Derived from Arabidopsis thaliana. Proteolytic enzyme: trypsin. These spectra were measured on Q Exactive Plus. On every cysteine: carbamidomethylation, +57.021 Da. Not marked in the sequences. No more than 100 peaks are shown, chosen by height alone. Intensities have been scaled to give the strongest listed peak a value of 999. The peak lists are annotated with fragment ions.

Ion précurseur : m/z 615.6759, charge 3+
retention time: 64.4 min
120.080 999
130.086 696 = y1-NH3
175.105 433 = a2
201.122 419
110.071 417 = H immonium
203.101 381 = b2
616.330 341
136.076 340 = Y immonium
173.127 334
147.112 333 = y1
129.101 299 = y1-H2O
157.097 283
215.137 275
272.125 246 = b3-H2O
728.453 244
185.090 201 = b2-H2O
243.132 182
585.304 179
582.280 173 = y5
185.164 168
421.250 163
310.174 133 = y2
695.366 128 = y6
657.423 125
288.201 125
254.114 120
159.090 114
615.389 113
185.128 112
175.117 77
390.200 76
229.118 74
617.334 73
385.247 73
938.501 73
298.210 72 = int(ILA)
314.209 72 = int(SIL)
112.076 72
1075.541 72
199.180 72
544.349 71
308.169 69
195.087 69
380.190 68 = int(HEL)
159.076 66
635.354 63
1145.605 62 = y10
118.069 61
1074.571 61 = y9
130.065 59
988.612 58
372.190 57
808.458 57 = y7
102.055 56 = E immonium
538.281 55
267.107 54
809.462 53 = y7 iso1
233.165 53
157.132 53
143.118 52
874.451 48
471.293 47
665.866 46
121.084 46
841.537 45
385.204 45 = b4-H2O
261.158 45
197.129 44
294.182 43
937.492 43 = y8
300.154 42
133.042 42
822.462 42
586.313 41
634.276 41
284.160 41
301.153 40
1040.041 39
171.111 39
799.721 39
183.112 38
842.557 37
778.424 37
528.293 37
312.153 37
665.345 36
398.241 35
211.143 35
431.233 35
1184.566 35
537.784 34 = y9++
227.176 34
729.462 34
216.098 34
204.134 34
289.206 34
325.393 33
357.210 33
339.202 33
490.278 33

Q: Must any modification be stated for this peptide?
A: Modifications to report: none.

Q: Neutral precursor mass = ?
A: The neutral mass is 1844.006 Da, from (m/z − 1.00728) × 3.

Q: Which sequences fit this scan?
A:
* TTSILALAHELLGTNYK [almost certain, 99%]

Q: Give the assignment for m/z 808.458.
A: The signal at m/z 808.458 is annotated y7: the last 7 residues (LLGTNYK), charge 1+.

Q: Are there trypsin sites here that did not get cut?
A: None present.